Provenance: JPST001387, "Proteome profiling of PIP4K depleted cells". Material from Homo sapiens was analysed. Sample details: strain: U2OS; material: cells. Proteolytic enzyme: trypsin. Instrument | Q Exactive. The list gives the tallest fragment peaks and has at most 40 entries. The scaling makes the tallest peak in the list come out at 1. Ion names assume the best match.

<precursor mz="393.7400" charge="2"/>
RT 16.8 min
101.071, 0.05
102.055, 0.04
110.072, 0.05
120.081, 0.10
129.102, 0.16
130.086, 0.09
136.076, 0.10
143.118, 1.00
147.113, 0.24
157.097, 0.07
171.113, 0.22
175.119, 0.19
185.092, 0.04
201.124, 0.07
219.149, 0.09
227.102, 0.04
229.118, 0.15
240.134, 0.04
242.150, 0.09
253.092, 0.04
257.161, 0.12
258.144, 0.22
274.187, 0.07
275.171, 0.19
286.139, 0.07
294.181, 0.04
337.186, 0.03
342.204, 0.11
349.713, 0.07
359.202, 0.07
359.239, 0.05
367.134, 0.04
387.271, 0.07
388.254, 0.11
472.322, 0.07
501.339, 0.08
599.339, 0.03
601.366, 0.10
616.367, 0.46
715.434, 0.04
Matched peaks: 101.071 imm(Q) | 129.102 y1-H2O | 130.086 y1-NH3 | 143.118 a2 | 147.113 y1 | 171.113 b2 | 201.124 internal-DL-CO | 229.118 internal-DL | 242.150 internal-IQ | 257.161 y2-H2O | 258.144 a3 | 275.171 y2 | 286.139 b3 | 342.204 internal-DLI | 388.254 y3 | 501.339 y4 | 599.339 y5-NH3 | 616.367 y5 | 715.434 y6
Peptide candidates:
1. AVDLIQK - near certain
Chemical formula: C35H63N9O11 | Calculated monoisotopic mass: 785.4647 Da | Bonds covered: 6 of 6 | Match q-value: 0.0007 | Residues whose order the peaks leave open: none